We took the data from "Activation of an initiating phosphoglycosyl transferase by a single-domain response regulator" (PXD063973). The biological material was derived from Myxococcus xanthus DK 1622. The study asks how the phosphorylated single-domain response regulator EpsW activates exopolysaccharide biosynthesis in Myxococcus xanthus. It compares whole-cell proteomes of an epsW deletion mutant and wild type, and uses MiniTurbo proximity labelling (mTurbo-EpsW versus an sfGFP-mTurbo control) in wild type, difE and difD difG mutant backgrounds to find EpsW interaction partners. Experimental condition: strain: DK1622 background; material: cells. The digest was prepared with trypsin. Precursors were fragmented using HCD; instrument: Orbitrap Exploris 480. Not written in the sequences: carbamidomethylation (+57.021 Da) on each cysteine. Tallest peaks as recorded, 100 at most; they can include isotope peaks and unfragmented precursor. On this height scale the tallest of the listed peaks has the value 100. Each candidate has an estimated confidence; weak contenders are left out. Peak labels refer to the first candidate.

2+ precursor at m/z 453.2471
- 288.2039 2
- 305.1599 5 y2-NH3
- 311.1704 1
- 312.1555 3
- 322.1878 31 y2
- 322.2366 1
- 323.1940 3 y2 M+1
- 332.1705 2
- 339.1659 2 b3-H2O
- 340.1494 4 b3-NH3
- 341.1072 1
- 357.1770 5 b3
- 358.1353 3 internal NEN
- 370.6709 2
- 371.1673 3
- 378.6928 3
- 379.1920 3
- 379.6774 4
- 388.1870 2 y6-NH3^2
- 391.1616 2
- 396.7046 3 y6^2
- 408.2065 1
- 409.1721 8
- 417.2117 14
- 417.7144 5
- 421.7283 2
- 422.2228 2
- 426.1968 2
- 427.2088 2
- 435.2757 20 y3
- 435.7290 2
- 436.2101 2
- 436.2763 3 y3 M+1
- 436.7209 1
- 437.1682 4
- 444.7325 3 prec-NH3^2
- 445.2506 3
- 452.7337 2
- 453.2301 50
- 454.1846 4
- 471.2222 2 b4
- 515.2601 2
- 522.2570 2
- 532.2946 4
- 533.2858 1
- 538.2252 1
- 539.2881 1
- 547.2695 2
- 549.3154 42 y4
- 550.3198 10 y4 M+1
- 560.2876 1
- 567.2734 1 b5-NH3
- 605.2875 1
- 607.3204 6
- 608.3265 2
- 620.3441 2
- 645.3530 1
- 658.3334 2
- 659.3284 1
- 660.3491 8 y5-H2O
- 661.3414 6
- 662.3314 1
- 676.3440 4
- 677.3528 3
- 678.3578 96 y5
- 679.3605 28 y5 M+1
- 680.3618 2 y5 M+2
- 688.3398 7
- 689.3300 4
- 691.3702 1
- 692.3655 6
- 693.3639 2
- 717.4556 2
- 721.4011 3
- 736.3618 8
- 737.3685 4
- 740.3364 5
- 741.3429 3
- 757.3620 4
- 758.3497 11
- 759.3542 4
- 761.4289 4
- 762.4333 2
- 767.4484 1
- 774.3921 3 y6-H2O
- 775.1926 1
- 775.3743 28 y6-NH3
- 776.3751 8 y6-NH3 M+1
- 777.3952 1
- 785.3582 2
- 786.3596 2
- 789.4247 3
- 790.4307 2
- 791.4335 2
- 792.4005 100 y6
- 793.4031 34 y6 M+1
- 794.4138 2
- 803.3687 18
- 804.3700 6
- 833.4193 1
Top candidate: LNENLFR
ID confidence: 99%
Molecular formula: C40H64N12O12
Precursor mass error: +3.3 ppm
Share of listed intensity explained: 61%
Cleavages seen: 5 of 6
Protein match: DNA-directed RNA polymerase subunit alpha (rpoA, Q1D748)
Residues: 255-261
Species: Myxococcus xanthus